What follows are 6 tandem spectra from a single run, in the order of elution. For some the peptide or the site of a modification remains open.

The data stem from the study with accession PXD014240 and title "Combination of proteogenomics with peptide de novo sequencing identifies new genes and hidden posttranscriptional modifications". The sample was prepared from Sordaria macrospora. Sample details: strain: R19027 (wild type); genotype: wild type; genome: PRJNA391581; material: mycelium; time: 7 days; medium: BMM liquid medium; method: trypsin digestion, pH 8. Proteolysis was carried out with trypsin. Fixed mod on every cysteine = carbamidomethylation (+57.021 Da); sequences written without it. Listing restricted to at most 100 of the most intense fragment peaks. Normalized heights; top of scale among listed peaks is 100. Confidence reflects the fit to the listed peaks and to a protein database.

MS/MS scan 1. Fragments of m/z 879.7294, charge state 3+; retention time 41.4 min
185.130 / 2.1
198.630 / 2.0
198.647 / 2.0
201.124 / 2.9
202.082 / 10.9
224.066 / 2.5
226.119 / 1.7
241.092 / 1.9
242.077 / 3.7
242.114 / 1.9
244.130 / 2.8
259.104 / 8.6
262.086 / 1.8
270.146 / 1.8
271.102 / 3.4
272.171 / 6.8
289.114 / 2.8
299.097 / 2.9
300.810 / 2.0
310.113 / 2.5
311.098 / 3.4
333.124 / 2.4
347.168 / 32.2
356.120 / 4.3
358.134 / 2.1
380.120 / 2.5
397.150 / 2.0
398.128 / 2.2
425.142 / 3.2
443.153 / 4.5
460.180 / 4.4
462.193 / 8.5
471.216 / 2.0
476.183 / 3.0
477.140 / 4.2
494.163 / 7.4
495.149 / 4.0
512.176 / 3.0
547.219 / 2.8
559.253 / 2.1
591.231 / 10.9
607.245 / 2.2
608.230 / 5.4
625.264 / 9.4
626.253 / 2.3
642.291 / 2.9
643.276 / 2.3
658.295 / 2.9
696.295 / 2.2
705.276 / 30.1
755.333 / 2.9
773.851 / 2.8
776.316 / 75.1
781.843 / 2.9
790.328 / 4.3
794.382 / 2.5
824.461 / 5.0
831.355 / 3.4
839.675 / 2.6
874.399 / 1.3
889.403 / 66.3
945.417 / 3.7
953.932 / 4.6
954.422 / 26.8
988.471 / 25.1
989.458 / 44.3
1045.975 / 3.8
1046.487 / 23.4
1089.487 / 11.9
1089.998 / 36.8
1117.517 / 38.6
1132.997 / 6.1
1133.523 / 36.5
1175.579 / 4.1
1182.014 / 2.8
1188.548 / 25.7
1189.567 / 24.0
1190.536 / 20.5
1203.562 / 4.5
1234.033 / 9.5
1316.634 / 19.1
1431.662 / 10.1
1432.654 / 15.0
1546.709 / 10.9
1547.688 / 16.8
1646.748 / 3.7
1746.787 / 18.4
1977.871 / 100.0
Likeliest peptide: GNSNSSIACTVDDKAEVIANEDGDR
ID confidence: confident
Ions assigned:
347.168 → y3
462.193 → y4
591.231 → y5
705.276 → y6
776.316 → y7
889.403 → y8
988.471 → y9
1117.517 → y10
559.253 → y10(2+)
1188.548 → y11
1316.634 → y12
1431.662 → y13
1546.709 → y14
773.851 → y14(2+)
1746.787 → y16
953.932 → y17(2+)
1977.871 → y18
989.458 → y18(2+)
1045.975 → y19(2+)
1089.487 → y20(2+)
1132.997 → y21(2+)
259.104 → b3
460.180 → b5
547.219 → b6
945.417 → y17-NH3(2+)
241.092 → b3-H2O
242.077 → b3-NH3
356.120 → b4-NH3
443.153 → b5-NH3
642.291 → b7-H2O
643.276 → b7-NH3
185.130 → internal IA
201.124 → internal SI
202.082 → internal NS
244.130 → internal DK
262.086 → internal CT
271.102 → internal SNS-H2O
289.114 → internal SNS
333.124 → internal ACT
476.183 → internal CTVD
1432.654 → y13 13C

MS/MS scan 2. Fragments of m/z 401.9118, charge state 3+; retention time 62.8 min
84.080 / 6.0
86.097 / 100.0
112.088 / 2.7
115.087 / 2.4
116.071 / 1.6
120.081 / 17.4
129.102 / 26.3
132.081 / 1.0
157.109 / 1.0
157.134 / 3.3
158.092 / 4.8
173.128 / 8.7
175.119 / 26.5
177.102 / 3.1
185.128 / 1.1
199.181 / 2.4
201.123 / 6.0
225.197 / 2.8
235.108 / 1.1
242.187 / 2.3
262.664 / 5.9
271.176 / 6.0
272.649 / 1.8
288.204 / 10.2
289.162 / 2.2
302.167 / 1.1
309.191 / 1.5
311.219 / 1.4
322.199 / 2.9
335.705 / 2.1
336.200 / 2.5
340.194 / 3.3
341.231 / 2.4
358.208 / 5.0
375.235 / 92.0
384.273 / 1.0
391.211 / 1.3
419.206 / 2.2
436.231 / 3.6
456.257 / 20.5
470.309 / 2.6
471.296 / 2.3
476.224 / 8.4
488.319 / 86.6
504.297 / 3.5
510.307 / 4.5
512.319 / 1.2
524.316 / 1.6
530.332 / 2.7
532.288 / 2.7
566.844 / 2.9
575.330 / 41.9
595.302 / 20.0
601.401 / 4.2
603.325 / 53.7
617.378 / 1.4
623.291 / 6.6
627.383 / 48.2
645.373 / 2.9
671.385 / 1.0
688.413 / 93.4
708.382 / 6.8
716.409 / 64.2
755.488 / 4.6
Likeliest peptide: ALRDFLISLR
ID confidence: confident
Ions assigned:
175.119 → y1
288.204 → y2
375.235 → y3
488.319 → y4
601.401 → y5
510.307 → y8(2+)
566.844 → y9(2+)
185.128 → b2
341.231 → b3
456.257 → b4
603.325 → b5
302.167 → b5(2+)
716.409 → b6
157.109 → y1-H2O
158.092 → y1-NH3
271.176 → y2-NH3
358.208 → y3-NH3
470.309 → y4-H2O
471.296 → y4-NH3
157.134 → a2
575.330 → a5
688.413 → a6
173.128 → internal IS-CO
201.123 → internal IS
419.206 → internal RDF
532.288 → internal LRDF
86.097 → imm. L/I
112.088 → imm. R-NH3
120.081 → imm. F

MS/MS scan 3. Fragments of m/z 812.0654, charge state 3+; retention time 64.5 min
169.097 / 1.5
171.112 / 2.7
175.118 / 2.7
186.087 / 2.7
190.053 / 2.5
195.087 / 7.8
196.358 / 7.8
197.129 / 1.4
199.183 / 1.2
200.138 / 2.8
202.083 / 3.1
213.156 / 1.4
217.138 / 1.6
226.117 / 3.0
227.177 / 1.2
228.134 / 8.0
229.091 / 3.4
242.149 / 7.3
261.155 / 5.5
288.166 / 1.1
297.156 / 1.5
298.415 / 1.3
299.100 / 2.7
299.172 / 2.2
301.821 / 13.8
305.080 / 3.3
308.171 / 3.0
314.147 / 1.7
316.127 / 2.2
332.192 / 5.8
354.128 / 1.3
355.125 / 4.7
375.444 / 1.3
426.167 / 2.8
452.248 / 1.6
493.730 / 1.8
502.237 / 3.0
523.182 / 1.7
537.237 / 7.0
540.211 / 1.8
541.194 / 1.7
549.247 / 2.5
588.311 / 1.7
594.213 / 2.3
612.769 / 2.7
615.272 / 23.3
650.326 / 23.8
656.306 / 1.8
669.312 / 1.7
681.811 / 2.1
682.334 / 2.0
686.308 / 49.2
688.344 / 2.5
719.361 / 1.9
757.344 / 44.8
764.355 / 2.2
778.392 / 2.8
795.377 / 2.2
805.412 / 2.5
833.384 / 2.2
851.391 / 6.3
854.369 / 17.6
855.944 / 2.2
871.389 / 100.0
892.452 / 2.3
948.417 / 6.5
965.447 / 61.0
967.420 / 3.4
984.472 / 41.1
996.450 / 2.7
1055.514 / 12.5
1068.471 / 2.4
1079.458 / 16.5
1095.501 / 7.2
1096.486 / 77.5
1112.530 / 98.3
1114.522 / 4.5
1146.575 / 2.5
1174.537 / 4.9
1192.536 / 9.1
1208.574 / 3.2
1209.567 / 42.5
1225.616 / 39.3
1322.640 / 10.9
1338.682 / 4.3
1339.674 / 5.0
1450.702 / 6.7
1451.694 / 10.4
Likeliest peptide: GHLDNISNNMLIGAINAAN[-17.0265]GEANK
ID confidence: likely
Ions assigned:
261.155 → y2
332.192 → y3
615.272 → y6
686.308 → y7
757.344 → y8
871.389 → y9
984.472 → y10
1055.514 → y11
1112.530 → y12
1225.616 → y13
195.087 → b2
308.171 → b3
537.237 → b5
650.326 → b6
851.391 → b8
965.447 → b9
1096.486 → b10
1209.567 → b11
1322.640 → b12
1450.702 → b14
854.369 → y9-NH3
1095.501 → y12-NH3
1208.574 → y13-NH3
833.384 → b8-H2O
948.417 → b9-NH3
1079.458 → b10-NH3
1192.536 → b11-NH3
171.112 → internal IG
186.087 → internal NA
200.138 → internal NI-CO
202.083 → internal SN
227.177 → internal LI
228.134 → internal NI
229.091 → internal NN
242.149 → internal IGA
299.172 → internal AIN
355.125 → internal AN[-17.0265]GE
1451.694 → b14 13C

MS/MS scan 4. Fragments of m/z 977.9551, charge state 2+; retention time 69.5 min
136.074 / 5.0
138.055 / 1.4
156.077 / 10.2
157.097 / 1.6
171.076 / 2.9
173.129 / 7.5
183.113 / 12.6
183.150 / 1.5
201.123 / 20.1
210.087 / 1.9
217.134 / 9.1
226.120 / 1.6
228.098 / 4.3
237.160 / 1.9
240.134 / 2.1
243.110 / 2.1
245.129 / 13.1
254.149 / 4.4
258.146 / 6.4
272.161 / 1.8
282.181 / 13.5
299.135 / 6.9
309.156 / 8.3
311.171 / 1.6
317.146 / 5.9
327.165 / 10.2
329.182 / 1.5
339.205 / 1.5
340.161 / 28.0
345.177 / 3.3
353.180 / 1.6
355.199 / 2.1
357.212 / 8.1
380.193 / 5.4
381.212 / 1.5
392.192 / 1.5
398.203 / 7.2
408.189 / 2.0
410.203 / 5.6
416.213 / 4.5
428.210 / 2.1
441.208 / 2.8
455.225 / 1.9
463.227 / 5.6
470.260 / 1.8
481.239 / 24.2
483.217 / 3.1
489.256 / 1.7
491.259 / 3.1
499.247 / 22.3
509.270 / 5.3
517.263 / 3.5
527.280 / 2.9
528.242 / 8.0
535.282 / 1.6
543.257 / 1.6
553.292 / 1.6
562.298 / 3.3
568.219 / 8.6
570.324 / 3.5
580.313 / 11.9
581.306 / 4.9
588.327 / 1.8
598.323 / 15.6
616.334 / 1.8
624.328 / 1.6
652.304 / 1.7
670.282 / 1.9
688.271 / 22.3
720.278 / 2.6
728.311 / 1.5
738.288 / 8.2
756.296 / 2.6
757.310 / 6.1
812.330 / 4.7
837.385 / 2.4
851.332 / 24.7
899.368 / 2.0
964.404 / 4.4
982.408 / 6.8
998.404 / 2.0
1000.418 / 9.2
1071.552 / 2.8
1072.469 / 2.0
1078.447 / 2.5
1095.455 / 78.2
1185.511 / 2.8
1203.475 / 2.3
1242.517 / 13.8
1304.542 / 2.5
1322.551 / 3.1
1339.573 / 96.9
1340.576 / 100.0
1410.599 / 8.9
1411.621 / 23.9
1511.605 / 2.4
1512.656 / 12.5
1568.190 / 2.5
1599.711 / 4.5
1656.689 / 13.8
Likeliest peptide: VTVGSTAPFPFYCSTPSH
ID confidence: confident
Ions assigned:
156.077 → y1
243.110 → y2
340.161 → y3
441.208 → y4
528.242 → y5
688.271 → y6
851.332 → y7
998.404 → y8
1095.455 → y9
1242.517 → y10
1339.573 → y11
1410.599 → y12
201.123 → b2
357.212 → b4
616.334 → b7
183.113 → b2-H2O
282.181 → b3-H2O
339.205 → b4-H2O
527.280 → b6-H2O
598.323 → b7-H2O
173.129 → a2
157.097 → internal VG
217.134 → internal PF-CO
240.134 → internal TVG-H2O
245.129 → internal PF
258.146 → internal TVG
317.146 → internal GSTA
345.177 → internal TVGS
408.189 → internal PFY
568.219 → internal PFYC
756.296 → internal PFYCST
136.074 → imm. Y
1340.576 → y11 13C

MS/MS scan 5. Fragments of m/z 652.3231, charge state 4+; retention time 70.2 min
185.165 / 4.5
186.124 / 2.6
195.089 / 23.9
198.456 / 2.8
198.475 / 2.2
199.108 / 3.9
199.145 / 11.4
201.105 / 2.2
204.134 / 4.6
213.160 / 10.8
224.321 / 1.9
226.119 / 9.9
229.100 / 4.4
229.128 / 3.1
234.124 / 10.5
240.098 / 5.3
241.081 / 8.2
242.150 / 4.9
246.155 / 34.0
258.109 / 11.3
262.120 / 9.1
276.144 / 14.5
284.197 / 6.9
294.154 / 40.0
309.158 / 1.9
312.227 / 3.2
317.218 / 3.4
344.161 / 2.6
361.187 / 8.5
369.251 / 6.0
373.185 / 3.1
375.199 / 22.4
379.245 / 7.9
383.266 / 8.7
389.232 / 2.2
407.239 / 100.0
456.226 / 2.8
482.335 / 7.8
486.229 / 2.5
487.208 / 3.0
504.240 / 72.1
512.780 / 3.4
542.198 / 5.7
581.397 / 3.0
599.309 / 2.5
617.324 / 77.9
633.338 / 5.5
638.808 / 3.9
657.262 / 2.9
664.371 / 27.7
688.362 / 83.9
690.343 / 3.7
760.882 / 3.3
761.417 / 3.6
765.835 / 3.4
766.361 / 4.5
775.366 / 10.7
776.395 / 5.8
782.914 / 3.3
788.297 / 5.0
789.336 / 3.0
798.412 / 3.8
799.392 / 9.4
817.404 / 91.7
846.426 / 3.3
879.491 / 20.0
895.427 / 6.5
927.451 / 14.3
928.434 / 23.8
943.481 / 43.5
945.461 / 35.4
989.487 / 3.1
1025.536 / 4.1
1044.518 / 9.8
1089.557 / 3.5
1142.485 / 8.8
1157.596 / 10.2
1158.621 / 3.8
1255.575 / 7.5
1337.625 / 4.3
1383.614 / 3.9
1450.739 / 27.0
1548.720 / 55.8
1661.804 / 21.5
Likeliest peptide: HGVIPEKPPS[+79.9663]PTPMIQEAIEEAR
ID confidence: likely
Alternatives: HGVIPEKPPSPT[+79.9663]PMIQEAIEEAR - unlikely
Positional isomers that this scan does not fully resolve.
Ions assigned under the best match:
246.155 → y2
375.199 → y3
504.240 → y4
617.324 → y5
688.362 → y6
817.404 → y7
945.461 → y8
195.089 → b2
294.154 → b3
407.239 → b4
633.338 → b6
761.417 → b7
1548.720 → b14
1661.804 → b15
895.427 → b16(2+)
229.128 → y2-NH3
486.229 → y4-H2O
487.208 → y4-NH3
599.309 → y5-H2O
799.392 → y7-H2O
927.451 → y8-H2O
928.434 → y8-NH3
1157.596 → y21-H3PO4(2+)
276.144 → b3-H2O
389.232 → b4-H2O
512.780 → b10-H3PO4(2+)
1450.739 → b14-H3PO4
766.361 → b14-NH3(2+)
379.245 → a4
185.165 → internal VI-CO
199.108 → internal PT
201.105 → internal PM-CO
213.160 → internal VI
229.100 → internal PM
240.098 → internal QE-H2O
242.150 → internal IQ
258.109 → internal QE
657.262 → internal PPS[+79.9663]PTP

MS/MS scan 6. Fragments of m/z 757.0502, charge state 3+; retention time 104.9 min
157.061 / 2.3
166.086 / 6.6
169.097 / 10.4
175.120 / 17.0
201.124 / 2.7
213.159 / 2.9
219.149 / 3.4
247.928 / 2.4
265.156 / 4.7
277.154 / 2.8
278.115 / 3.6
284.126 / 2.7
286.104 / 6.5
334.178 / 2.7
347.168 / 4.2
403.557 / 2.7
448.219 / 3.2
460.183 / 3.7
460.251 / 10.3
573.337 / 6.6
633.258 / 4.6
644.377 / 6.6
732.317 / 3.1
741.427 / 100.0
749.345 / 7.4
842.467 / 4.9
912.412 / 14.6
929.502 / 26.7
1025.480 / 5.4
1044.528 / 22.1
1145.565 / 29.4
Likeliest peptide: N[+0.9840]SVNYAVYLVTDSTPAILGDR
ID confidence: possible
Alternatives: NSVN[+0.9840]YAVYLVTDSTPAILGDR - possible
Positional isomers that this scan does not fully resolve.
Ions assigned under the best match:
175.120 → y1
347.168 → y3
460.251 → y4
573.337 → y5
644.377 → y6
741.427 → y7
842.467 → y8
929.502 → y9
1044.528 → y10
1145.565 → y11
749.345 → b7
912.412 → b8
1025.480 → b9
284.126 → b3-H2O
633.258 → b6-NH3
732.317 → b7-NH3
169.097 → internal PA
201.124 → internal VT
213.159 → internal LV
277.154 → internal YL
278.115 → internal NY
334.178 → internal YAV
448.219 → internal VNYA